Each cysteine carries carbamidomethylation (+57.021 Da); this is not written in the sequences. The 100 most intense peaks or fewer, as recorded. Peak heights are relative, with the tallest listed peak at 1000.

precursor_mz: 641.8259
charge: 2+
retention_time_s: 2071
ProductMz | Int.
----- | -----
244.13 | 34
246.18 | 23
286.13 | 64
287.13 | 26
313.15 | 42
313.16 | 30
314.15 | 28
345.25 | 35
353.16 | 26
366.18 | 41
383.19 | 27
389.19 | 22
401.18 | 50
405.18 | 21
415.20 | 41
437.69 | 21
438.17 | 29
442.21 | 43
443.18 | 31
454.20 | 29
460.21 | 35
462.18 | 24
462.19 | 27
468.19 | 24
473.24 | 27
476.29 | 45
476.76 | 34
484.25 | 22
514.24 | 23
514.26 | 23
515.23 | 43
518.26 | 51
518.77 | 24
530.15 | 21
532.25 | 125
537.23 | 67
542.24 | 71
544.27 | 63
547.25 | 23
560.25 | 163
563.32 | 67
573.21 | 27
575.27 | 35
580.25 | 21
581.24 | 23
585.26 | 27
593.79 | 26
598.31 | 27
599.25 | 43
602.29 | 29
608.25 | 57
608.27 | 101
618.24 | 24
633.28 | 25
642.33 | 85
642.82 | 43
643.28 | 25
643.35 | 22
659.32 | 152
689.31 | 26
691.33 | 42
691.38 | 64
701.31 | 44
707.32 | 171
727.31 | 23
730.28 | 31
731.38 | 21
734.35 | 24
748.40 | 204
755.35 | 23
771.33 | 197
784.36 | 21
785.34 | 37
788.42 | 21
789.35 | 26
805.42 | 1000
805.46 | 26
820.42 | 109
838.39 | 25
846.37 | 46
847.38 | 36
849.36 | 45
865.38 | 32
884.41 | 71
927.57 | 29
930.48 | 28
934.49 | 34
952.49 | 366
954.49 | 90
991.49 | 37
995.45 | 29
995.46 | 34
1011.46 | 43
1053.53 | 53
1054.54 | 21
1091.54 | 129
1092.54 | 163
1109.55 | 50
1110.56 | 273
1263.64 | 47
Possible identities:
- ATGTFGGQSMVVK (0.99)
Mods: none
Formula: C55H91N15O18S
Monoisotopic mass: 1281.6387 Da
Precursor error: -1.1 ppm
Intensity explained: 41%
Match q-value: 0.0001
Source protein: Urokinase plasminogen activator surface receptor-like (LOC109089066, A0A8C1L0K4)
Observed mass: 1281.637 Da
Order not shown by the fragments: A1-T2, V12-K13
Ion assignments:
246.18 y2 +VK
345.25 y3 +V
476.29 y4 +M
563.32 y5 +S
691.38 y6 +Q
748.40 y7 +G
805.42 y8 +G
952.49 y9 +F
1053.53 y10 +T
1110.56 y11 +G
731.38 y7-17
934.49 y9-18
518.26 y10-18^2
1092.54 y11-18
313.15 b4-18
460.21 b5-18
789.35 b9-18
518.77 y10-18^2 isotope
1054.54 y10 isotope
Probable co-eluting peptide: SALQLYADQM(+15.99)K (2+, m/z 642.32): y4 537.23, y5 608.27, y6 771.33, y7 884.41

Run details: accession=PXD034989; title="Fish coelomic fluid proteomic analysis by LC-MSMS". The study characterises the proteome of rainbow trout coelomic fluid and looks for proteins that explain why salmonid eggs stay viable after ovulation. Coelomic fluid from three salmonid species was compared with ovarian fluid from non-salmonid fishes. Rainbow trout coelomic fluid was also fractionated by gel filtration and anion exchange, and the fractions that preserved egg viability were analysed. Proteins were subjected to digestion with trypsin. Data acquired on timsTOF Pro.